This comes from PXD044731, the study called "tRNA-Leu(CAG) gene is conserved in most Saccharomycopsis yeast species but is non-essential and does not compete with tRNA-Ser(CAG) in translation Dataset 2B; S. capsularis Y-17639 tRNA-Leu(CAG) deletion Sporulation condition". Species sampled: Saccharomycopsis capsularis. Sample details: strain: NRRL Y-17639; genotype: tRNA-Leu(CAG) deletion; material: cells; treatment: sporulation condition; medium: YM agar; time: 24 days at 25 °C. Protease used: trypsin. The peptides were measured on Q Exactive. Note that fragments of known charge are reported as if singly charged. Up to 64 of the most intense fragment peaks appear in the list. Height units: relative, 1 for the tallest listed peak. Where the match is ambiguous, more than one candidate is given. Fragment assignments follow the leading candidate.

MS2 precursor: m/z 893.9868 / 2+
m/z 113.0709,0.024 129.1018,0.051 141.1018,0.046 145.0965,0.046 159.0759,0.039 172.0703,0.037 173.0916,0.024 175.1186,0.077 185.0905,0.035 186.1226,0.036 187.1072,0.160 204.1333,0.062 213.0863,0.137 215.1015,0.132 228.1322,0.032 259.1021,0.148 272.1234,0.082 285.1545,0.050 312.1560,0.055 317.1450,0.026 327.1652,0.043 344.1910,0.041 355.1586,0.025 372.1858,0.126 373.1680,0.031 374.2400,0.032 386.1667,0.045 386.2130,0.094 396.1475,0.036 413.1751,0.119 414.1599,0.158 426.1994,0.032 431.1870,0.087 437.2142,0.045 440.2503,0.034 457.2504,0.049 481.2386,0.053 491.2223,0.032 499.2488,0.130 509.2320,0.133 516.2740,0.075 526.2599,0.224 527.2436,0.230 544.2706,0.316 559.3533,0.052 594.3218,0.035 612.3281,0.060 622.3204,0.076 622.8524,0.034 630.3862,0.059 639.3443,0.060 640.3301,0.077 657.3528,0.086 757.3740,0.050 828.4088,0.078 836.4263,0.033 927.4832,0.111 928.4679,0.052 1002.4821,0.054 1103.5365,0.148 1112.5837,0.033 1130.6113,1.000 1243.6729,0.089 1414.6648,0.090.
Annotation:
204.1333 → y2 +GK
374.2400 → y4 +AV
559.3533 → y5 +K[Carbamidomethyl]
630.3862 → y6 +A
1130.6113 → y12
173.0916 → b2 +TA
317.1450 → b4 +SG
431.1870 → b5 +N
544.2706 → b6 +I
657.3528 → b7 +I
928.4679 → b10 +PSS
129.1018 → y1-H2O
186.1226 → y2-H2O
187.1072 → y2-NH3
413.1751 → b5-H2O
414.1599 → b5-NH3
526.2599 → b6-H2O
527.2436 → b6-NH3
639.3443 → b7-H2O
640.3301 → b7-NH3
145.0965 → a2
516.2740 → a6
159.0759 → int AS
172.0703 → int GN
185.0905 → int PS
228.1322 → int NI
259.1021 → int SGN
272.1234 → int PSS
285.1545 → int GNI
372.1858 → int SGNI
373.1680 → int PSST
Likeliest peptide: TASGNIIPSSTGAAK[Carbamidomethyl]AVGK
P(correct): 0.90
Modified residues: carbamidomethylation on K15
Elemental formula: C75H131N23O27
Monoisotopic mass: 1785.9585 Da
Precursor error: +0.3 ppm
Backbone bonds with an ion: 10 of 18
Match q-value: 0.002
From protein: Glyceraldehyde-3-phosphate dehydrogenase (DASC09_001690, A0AAV5QDP2)
Protein positions: 198-216
Observed mass: 1785.959 Da
Order taken from the database: T1-A2, S3-G4, P8-S10, T11-A13, A16-V17, G18-K19